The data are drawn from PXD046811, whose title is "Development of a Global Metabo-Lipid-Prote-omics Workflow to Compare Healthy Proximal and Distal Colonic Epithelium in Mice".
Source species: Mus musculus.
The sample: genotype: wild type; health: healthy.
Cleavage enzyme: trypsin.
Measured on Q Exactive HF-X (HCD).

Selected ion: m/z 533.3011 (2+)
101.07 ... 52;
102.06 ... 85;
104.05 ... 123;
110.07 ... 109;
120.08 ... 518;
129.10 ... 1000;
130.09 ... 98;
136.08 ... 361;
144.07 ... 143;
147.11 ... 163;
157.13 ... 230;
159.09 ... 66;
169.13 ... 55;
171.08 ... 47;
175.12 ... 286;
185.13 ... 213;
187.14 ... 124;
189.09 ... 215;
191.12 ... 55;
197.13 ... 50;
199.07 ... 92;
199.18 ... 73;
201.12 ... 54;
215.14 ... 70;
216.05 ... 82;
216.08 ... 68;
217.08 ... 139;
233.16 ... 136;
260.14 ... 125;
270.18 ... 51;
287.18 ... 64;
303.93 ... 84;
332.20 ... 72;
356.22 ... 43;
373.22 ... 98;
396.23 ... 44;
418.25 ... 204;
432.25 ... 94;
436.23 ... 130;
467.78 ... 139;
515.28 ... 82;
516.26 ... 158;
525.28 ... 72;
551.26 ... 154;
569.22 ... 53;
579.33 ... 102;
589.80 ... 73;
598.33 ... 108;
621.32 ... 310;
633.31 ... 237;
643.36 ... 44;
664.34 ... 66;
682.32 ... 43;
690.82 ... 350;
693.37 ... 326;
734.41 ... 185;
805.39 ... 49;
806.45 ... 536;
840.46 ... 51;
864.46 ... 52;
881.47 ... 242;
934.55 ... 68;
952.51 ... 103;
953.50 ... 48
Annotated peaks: {"129.10": "y1-H2O", "120.08": "immonium F", "621.32": "y6", "881.47": "y8", "157.13": "a2", "185.13": "b2", "734.41": "y7", "147.11": "y1", "952.51": "y9", "130.09": "y1-NH3", "332.20": "b3", "864.46": "y8-NH3"}
Peptide: LAFLTNTTGK 0.99
Modified residues: none; Formula: C48H80N12O15; Precursor mass error: +1.0 ppm; Share of listed intensity explained: 34%; Bonds covered: 5 of 9; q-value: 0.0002; Species: Mus musculus; Precursor neutral mass: 1064.588 Da; Order not shown by the fragments: T5-G9